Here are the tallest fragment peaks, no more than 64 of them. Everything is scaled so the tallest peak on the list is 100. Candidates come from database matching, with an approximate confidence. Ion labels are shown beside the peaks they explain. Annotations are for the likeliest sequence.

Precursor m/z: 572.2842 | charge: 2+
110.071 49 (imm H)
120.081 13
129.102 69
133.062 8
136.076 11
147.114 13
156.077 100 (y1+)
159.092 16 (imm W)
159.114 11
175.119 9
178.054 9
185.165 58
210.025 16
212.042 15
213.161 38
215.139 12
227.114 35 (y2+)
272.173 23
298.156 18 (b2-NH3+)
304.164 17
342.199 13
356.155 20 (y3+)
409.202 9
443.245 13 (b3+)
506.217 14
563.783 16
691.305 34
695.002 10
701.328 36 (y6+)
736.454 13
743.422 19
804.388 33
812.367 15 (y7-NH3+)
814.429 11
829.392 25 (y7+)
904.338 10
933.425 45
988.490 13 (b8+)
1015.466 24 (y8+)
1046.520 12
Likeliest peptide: KWQTMIEAH (high, 99%)
Modifications: none
Mass error: -0.4 ppm
Explained intensity: 39%
Bonds covered: 6 of 8
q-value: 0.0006
Measured neutral mass: 1142.554 Da
Cleavage: one end was not made by the enzyme
Order taken from the database: T4-I6

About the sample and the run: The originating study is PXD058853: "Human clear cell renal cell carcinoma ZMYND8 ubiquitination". Source organism: Homo sapiens. The sample: strain: HEK293T; material: cell lysate immunoprecipitate; genotype: overexpression of tagged ZMYND8, ubiquitin and SPOP. For digestion, trypsin was used. Data were collected on LTQ Orbitrap Elite. Charge deconvolution was applied to those fragments whose charge was readable.